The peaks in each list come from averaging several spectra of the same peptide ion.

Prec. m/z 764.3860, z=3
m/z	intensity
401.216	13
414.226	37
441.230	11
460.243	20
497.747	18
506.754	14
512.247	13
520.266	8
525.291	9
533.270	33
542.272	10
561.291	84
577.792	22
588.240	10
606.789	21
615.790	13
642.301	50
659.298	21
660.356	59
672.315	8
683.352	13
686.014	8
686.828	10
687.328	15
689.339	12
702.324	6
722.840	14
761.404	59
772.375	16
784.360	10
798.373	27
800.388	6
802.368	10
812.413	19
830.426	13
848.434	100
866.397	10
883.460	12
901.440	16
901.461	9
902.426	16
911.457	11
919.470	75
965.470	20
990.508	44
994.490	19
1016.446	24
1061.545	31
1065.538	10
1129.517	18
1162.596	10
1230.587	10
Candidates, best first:
  MSPITEIEDITAAASTVTVDAR: very strong, 99%
PTMs: none | Molecular formula: C96H163N25O37S | Intensity explained: 55% | Residues whose order the peaks leave open: M1-E6, E8-D9, V19-R22
Ions assigned: 460.243: y4, 561.291: y5, 660.356: y6, 761.404: y7, 848.434: y8, 919.470: y9, 990.508: y10, 1061.545: y11, 1162.596: y12, 659.298: b6, 772.375: b7, 1016.446: b9, 1129.517: b10, 1230.587: b11, 830.426: y8-H2O, 901.461: y9-H2O, 512.247: b5-H2O, 441.230: int(PITE), 683.352: int(PITEIE)

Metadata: The biological material was derived from Zea mays. Note that fragmentation was by CID.